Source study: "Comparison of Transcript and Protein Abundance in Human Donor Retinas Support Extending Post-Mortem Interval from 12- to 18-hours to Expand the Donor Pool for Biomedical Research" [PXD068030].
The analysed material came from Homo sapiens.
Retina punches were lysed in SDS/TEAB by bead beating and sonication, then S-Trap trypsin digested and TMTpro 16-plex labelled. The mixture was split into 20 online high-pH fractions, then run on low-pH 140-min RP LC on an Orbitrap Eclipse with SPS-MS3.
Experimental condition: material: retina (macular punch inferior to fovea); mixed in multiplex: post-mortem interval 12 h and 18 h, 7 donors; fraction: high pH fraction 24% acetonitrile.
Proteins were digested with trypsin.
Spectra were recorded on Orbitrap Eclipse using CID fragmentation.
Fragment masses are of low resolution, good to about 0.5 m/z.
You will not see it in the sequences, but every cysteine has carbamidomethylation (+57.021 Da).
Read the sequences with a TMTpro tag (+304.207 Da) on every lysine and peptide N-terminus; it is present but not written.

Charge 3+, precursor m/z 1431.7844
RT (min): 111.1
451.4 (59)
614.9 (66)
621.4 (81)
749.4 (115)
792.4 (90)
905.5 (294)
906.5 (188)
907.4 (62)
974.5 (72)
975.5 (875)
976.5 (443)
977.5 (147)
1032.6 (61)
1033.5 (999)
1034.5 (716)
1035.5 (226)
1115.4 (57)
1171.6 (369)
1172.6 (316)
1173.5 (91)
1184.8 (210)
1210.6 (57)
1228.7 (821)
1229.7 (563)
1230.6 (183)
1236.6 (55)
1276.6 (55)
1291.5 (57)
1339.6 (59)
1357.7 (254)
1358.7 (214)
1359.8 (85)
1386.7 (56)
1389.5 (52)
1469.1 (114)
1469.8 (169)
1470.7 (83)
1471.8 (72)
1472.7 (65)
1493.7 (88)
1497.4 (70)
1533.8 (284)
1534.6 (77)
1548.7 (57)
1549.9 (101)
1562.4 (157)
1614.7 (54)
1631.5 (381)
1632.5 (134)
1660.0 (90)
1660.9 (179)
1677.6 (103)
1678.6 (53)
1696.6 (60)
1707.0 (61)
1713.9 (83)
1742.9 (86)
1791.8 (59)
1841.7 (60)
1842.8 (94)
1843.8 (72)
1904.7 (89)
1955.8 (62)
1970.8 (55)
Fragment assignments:
- y1, 451.4
- y3, 621.4
- y5, 749.4
- y7, 975.5
- y9, 1171.6
- y10, 1228.7
- y10++, 614.9
- y11, 1357.7
- b5, 792.4
- b6, 905.5
- b7, 1033.5
- b14, 1742.9
- b25++, 1469.1
- b29++, 1660.0
- b6 isotope, 906.5
- y7 isotope, 976.5
- b7 isotope, 1034.5
- y9 isotope, 1172.6
- y10 isotope, 1229.7
- y11 isotope, 1358.7
Best match: ATDLSIQPPSADLEVQAVQVDVELLEGPVPEGAGLK
Probability correct: 90%
Competing matches: none close
Elemental formula: C178[13C]14H316N42[15N]4O63
Theoretical neutral mass: 4292.3288 Da
Error: +0.6 ppm
Share of listed intensity explained: 60%
Protein's organism: Homo sapiens
Residues the ladder does not order: A1-S5, P8-E14, V15-L25, P28-V29, P30-E31, G32-A33, G34-L35